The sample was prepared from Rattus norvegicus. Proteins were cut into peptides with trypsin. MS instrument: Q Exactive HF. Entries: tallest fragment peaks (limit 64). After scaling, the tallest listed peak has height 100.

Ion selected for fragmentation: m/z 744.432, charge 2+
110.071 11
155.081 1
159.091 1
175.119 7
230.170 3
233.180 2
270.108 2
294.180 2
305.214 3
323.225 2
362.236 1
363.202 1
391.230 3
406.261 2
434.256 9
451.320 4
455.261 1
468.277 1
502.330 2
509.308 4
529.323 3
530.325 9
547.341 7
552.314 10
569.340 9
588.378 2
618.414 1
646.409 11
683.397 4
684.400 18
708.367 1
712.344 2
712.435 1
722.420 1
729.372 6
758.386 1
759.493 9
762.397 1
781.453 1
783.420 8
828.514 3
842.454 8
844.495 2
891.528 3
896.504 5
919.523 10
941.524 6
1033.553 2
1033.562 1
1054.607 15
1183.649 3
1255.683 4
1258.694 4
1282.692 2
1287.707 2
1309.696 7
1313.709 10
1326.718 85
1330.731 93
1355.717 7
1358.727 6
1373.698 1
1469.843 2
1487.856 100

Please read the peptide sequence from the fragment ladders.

The neutral mass calculated from the precursor m/z 744.432 and charge 2+ is 1486.849 Da.

y series | from C-terminus | start H2O + H+ (19.018):
y1 175.119: +156.101 = R
y? 569.340: +394.221 = unidentified residues
y? 729.372: +160.032 = C(+57.02)
y? 842.454: +113.082 = L/I
y? 941.524: +99.070 = V
y? 1054.607: +113.083 = L/I
Difference between MH+ and the last y ion: 433.25 = E with the terminal +304.21

b series read N-terminus first; origin at a proton (1.007):
b1 434.256: +433.249 = E with the terminal +304.21
b2 547.341: +113.085 = L/I
b3 646.409: +99.068 = V
b4 759.493: +113.084 = L/I
b5 919.523: +160.030 = C(+57.02)

Result: (tmtpro)-ELVLC(cam)[394.221]R, incomplete where a mass is shown. L = Leu or Ile.

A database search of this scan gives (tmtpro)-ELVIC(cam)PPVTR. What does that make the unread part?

394.221 Da is PPVT, whose residues add up to 394.222.
Its calculated mass is 1486.850 Da, and the precursor gives 1486.849.

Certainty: high
Matched peaks:
precursor: 1487.856
y9: 1054.607
b3: 646.409
y5-NH3: 552.314
b5: 919.523
y5: 569.340
b4: 759.493
b1: 434.256
y7: 842.454
b2: 547.341
y1: 175.119
y8: 941.524
y6: 729.372
intact tag: 305.214
a5: 891.528
internal PPV: 294.180
y6-NH3: 712.344
a1: 406.261
a3: 618.414
y4-NH3: 455.261